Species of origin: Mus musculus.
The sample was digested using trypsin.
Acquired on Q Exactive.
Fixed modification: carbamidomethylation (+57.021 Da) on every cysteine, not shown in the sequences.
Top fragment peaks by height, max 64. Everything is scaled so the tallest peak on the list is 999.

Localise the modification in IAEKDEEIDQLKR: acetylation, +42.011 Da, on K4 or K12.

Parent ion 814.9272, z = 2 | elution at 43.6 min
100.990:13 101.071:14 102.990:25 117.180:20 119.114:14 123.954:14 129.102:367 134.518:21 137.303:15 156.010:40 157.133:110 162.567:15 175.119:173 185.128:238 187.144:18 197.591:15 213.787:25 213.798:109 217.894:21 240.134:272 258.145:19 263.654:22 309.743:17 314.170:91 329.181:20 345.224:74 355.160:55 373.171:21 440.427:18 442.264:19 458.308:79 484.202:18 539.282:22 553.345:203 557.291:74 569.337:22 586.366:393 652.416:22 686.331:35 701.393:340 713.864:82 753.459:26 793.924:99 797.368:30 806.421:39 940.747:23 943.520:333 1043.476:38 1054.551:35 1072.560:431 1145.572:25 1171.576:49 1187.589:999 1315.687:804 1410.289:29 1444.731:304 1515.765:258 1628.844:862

y4 at 586.366, y8 at 1072.560 and y9 at 1187.589 can be matched with the modification on K12, but not with it on K4. So it is K12: IAEKDEEIDQLK[Acetyl]R.

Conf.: 99%
Peak annotations:
y1	175.119
y2	345.224
y3	458.308
y4	586.366
y5	701.393
y7	943.520
y8	1072.560
y9	1187.589
y10	1315.687
y11	1444.731
y12	1515.765
b2	185.128
b3	314.170
b4	442.264
b5	557.291
b6	686.331
y4-NH3	569.337
y8-H2O	1054.551
y11-H2O(2+)	713.864
b5-H2O	539.282
b7-H2O	797.368
a2	157.133
prec-NH3(2+)	806.421
prec	1628.844
internal-EK-H2O	240.134
internal-EK	258.145
internal-AEK	329.181
internal-EKD-H2O	355.160
internal-EKD	373.171
imm Q	101.071